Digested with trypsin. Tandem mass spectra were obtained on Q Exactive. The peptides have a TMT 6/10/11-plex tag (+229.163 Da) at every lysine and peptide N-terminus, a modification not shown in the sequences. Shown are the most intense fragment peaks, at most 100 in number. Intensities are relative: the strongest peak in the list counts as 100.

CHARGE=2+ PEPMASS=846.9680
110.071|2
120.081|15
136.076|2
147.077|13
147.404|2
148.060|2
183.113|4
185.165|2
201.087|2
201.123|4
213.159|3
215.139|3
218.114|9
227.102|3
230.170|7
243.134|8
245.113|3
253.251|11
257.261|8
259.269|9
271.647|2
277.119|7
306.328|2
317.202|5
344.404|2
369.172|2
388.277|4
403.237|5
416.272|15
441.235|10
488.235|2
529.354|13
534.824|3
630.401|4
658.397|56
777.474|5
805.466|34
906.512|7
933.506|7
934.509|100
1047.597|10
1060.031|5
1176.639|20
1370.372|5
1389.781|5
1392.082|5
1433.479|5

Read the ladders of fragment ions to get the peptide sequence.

Charge 2+ and m/z 846.9680 put the neutral mass of the precursor at 1691.921 Da.

From the N-terminus, the b series, with one proton (1.007) as its origin:
b1 317.202: +316.195 = S with the terminal +229.16
b2 416.272: +99.070 = V
b3 529.354: +113.082 = L/I
b4 658.397: +129.043 = E
b5 805.466: +147.069 = F
b6 934.509: +129.043 = E
b7 1047.597: +113.088 = L/I
b8 1176.639: +129.042 = E
Remaining mass between the last b ion and MH+ - H2O: 498.28 = unidentified residues

What the steps support is SVLEFELE[498.28]; they leave the rest open. Leu and Ile weigh the same, so both are written L.

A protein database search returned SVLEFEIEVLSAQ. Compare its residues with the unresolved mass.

Gap 498.28 -> VLSAQ (498.280)
The peptide's calculated mass is 1691.918 Da.

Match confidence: firm, 99%
Explained peaks: 147.077: y1, 218.114: y2, 317.202: b1, 416.272: b2, 529.354: b3, 658.397: b4, 805.466: b5, 934.509: b6, 1047.597: b7, 1176.639: b8, 201.087: y2-NH3, 388.277: a2, 630.401: a4, 777.474: a5, 906.512: a6, 183.113: int(LS-H2O), 185.165: int(VL-CO), 201.123: int(LS), 213.159: int(VL), 215.139: int(LE-CO), 243.134: int(LE), 277.119: int(EF), 120.081: Imm-F, 230.170: tag ion